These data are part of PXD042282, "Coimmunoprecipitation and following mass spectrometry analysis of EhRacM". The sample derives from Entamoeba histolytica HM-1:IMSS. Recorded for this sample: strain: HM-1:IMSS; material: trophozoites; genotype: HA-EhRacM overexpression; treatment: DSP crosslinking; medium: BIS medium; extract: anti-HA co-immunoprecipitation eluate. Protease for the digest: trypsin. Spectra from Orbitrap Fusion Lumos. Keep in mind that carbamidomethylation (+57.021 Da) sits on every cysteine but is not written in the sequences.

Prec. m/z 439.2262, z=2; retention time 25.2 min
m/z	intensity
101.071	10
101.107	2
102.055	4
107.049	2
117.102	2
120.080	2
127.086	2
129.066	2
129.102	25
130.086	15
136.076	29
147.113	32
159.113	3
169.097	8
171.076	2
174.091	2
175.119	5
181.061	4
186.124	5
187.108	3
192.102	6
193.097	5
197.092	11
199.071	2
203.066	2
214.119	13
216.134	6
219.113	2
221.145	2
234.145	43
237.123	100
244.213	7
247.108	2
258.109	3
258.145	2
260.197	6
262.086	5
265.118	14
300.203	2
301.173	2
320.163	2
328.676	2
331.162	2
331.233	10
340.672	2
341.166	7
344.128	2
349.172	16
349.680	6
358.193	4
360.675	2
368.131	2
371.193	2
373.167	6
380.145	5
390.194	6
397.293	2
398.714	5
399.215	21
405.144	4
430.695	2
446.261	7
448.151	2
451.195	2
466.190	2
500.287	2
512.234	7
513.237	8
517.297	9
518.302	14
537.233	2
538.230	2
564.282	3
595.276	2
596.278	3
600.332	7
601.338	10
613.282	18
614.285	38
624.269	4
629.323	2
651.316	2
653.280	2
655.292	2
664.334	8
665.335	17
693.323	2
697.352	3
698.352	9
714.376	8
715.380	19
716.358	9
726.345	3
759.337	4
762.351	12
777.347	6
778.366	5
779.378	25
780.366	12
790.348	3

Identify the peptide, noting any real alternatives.
* VNM(+15.99)ADALK (prob. 0.99)

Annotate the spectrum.
147.113 y1, 260.197 y2, 331.233 y3, 446.261 y4, 517.297 y5, 664.334 y6, 214.119 b2, 129.102 y1-H2O, 130.086 y1-NH3, 600.332 y6-CH4SO, 714.376 y7-CH4SO, 197.092 b2-NH3, 344.128 b3-NH3, 186.124 a2, 101.107 imm. K

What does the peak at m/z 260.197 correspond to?
What appears at m/z 260.197 is y2, namely the last 2 residues (LK), charge 1+.

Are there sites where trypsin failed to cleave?
The peptide contains none.

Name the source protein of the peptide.
Inositol-3-phosphate synthase (EHI_070720, C4M5S9), residues 141 to 148; the same sequence is also encoded elsewhere (other genes: 1).

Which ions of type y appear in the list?
y1, y2, y3, y4, y5 and y6.